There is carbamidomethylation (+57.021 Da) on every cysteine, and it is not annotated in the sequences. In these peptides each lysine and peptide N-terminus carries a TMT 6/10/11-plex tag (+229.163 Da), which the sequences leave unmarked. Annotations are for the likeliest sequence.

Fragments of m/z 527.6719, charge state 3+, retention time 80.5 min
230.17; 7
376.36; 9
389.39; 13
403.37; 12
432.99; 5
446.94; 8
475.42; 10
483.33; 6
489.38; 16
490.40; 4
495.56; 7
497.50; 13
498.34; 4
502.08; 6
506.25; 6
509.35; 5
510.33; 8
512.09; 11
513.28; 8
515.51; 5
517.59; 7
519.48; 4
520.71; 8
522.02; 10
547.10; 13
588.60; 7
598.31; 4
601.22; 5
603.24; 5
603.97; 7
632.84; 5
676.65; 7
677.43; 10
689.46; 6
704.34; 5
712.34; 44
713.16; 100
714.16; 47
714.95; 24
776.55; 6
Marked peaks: y1 +K (376.36) | y2 +L (489.38) | y3 +V (588.60) | y4 +T (689.46) | y5 +S (776.55) | b3^2 +KSM (403.37) | b4^2 +S (446.94) | b5^2 +T (497.50) | b6^2 +V (547.10) | parent-H2O^3 (522.02) | y2 13C (490.40)
Interpretation: KSMSTVLK
Certainty: 0.50
Alternative assignments: KSMSTVIK (prob. 0.50)
The I/L forms fit the peaks equally well.

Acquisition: The analysed material came from Homo sapiens. Protease for the digest: trypsin. Note that the data were acquired on Orbitrap Fusion with CID fragmentation. The fragment scans are low resolution (about ±0.5 m/z).